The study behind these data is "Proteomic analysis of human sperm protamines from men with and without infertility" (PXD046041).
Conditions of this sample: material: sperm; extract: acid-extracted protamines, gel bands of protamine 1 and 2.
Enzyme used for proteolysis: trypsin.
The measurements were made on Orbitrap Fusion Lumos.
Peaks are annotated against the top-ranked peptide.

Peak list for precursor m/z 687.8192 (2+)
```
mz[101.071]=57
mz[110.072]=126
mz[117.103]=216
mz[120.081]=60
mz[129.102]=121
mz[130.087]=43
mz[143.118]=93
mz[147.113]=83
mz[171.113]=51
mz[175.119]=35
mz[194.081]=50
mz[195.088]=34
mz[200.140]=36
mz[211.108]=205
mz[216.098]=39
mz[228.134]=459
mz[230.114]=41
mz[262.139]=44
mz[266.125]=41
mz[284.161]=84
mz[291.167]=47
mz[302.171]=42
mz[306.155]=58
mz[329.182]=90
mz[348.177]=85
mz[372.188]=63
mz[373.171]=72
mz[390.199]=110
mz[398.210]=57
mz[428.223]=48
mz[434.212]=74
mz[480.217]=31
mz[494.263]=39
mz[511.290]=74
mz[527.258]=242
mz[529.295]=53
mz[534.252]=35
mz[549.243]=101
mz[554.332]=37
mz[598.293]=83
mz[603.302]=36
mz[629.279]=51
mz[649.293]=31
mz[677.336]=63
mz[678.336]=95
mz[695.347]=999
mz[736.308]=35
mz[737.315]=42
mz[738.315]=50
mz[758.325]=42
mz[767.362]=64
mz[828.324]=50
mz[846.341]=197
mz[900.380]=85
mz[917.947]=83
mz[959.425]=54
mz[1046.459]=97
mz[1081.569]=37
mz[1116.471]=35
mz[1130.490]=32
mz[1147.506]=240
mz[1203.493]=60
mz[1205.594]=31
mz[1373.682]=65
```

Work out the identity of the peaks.
147.11 → y1 +K
262.14 → y2 +D
390.20 → y3 +Q
527.26 → y4 +H
598.29 → y5 +A
695.35 → y6 +P
348.18 → y6^2+
846.34 → y7 +C[+47.9847]
959.43 → y8 +L
480.22 → y8^2+
1046.46 → y9 +S
1147.51 → y10 +T
228.13 → b2 +VQ
329.18 → b3 +T
529.30 → b5 +SL
129.10 → y1-18
130.09 → y1-17
372.19 → y3-18
373.17 → y3-17
677.34 → y6-18
828.32 → y7-18
629.28 → y11-18^2+
211.11 → b2-17
511.29 → b5-18
200.14 → a2
230.11 → int QT
266.13 → int HQ
284.16 → int TSL-18
302.17 → int TSL
306.16 → int PAH
434.21 → int PAHQ
549.24 → int PAHQD
101.07 → immonium Q
110.07 → immonium H

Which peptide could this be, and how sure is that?
* VQTSLC[+47.9847]PAHQDK (prob. 0.90)

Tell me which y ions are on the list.
y1, y2, y3, y4, y5, y6, y7, y8, y9 and y10.

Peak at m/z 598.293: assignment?
Identity of m/z 598.293: y5 - the last 5 residues (AHQDK), charge 1+.

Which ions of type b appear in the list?
b2, b3 and b5.